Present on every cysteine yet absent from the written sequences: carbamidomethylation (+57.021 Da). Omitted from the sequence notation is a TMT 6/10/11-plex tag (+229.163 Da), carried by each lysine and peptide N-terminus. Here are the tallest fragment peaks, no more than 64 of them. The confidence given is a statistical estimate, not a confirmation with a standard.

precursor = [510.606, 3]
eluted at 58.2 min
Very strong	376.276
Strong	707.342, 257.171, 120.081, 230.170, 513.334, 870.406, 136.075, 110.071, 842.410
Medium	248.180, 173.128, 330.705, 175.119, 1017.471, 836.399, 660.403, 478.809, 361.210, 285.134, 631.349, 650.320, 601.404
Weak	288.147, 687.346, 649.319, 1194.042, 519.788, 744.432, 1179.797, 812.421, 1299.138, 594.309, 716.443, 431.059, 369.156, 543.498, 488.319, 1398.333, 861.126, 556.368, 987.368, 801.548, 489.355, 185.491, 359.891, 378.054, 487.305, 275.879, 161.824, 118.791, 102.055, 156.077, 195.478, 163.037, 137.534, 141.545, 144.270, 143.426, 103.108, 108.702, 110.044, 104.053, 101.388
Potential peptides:
#1 MMTGGYFHK (confidence 0.99)
Molecular formula: C64[13C]8H110N14[15N]2O16S2 | Monoisotopic mass: 1528.7936 Da | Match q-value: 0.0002 | Source protein: 4-aminobutyrate aminotransferase, mitochondrial (ABAT, A0ABI7WPM3) | Protein positions: 359-367 | Protein's organism: Felis catus | Measured neutral mass: 1528.796 Da
Peak identities: 104.053: Imm-M | 110.071: Imm-H | 120.081: Imm-F | 136.075: Imm-Y | 230.170: whole tag | 257.171: y2^2+ | 285.134: int. FH | 330.705: y3^2+ | 361.210: b1 | 376.276: y1 | 513.334: y2 | 650.320: b4 | 660.403: y3 | 707.342: b5 | 842.410: a6 | 870.406: b6 | 1017.471: b7

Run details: In terms of species, the sample is from Felis catus. The digesting enzyme was trypsin. Instrument used: Orbitrap Fusion Lumos.